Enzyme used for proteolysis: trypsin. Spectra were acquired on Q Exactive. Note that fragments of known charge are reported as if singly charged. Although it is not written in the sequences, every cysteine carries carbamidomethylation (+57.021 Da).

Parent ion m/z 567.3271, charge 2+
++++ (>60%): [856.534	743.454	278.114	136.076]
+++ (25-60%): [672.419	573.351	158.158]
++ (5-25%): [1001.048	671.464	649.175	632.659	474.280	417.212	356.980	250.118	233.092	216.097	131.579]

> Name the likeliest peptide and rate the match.
YNLAVVWLR
Assignment confidence: almost certain, 99%

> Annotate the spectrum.
* 136.076 = immonium Y
* 250.118 = a2
* 278.114 = b2
* 474.280 = y3
* 573.351 = y4
* 672.419 = y5
* 743.454 = y6
* 856.534 = y7

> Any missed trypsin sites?
No missed cleavages.